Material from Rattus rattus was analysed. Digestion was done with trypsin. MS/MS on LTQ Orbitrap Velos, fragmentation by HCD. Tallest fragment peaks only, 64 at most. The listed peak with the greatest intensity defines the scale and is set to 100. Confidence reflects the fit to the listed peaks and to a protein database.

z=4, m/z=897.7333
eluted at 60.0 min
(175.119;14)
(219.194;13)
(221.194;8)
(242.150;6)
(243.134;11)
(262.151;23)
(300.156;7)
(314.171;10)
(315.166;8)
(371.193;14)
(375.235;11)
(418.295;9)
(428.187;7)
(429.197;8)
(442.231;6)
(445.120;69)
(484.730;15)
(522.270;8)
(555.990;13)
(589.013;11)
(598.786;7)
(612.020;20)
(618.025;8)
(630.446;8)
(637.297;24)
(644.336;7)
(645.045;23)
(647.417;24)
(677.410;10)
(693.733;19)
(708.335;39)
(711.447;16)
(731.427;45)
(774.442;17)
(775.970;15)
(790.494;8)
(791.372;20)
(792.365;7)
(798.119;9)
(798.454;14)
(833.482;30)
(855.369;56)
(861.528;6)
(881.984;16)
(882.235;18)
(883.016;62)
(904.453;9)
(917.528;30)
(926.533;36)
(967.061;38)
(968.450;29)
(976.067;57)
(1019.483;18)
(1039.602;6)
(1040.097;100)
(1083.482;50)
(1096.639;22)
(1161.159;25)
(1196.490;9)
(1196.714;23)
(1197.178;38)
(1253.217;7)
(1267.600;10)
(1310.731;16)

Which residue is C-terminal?
Arginine (R)

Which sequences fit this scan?
[iTRAQ8plex]-LTSAIAK[iTRAQ8plex]QEDVSVQLEALDIM[Oxidation]ADM[Oxidation]LSR (99%)

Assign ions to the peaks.
175.119 [y1], 242.150 [internal-QL], 243.134 [internal-LE], 262.151 [y2], 300.156 [internal-ALD], 314.171 [internal-LEA], 315.166 [internal-SVQ], 371.193 [internal-QLE], 375.235 [y3], 418.295 [b1], 428.187 [y7++], 429.197 [internal-EALD], 442.231 [internal-QLEA], 484.730 [y8++], 522.270 [y4], 598.786 [y10++], 637.297 [y5], 644.336 [y6-CH4SO], 647.417 [b7++], 677.410 [b4], 708.335 [y6], 711.447 [b8++], 775.970 [b9++], 790.494 [b5], 791.372 [y7-CH4SO], 792.365 [y7-CH4SO M+1], 833.482 [b10++], 855.369 [y7], 861.528 [b6], 883.016 [b11++], 904.453 [y8-CH4SO], 917.528 [b12-H2O++], 926.533 [b12++], 967.061 [b13-H2O++], 968.450 [y8], 976.067 [b13++], 1019.483 [y18++], 1040.097 [b14++], 1083.482 [y9], 1096.639 [b15++], 1161.159 [b16++], 1253.217 [b18++], 1267.600 [y11], 1310.731 [b19++]

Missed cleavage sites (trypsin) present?
1 missed, following K7.

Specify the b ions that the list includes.
b1, b4, b5, b6, b7, b8, b9, b10, b11, b12, b13, b14, b15, b16, b18 and b19.

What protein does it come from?
Cullin-associated NEDD8-dissociated protein 1 (Cand1, P97536, Rattus norvegicus), residues 138 to 164.

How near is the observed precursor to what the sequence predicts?
The error is -0.2 ppm, given a calculated m/z of 897.7335.